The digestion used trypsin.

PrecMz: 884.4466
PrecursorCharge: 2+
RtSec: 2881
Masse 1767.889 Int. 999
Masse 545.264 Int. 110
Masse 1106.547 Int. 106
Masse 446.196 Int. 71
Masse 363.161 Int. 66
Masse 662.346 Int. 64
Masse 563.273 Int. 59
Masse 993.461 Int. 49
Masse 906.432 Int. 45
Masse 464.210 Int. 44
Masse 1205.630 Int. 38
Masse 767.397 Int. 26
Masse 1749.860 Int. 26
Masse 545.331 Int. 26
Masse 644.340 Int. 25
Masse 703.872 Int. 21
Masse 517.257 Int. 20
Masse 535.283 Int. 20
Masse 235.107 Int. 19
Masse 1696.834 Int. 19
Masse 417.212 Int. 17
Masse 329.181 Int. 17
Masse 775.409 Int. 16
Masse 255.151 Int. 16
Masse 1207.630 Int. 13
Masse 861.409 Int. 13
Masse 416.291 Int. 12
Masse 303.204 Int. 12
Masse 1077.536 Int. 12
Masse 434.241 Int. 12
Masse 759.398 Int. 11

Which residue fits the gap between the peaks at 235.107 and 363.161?
The observed gap, 128.054, agrees with the residue mass of glutamine (Q), 128.059.

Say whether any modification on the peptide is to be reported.
No modifications to list.

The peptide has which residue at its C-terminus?
Lysine [K].

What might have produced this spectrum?
AYQTVVLSDMDELRK (secure, 99%)

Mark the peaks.
1767.889 is precursor, 545.264 is b5-H2O, 1106.547 is y9, 446.196 is b4-H2O, 363.161 is b3, 662.346 is b6, 563.273 is b5, 993.461 is y8, 906.432 is y7, 464.210 is b4, 1205.630 is y10, 767.397 is y13^2+, 545.331 is y4, 644.340 is b6-H2O, 535.283 is a5, 235.107 is b2, 1696.834 is y14, 329.181 is QTV internal, 416.291 is y3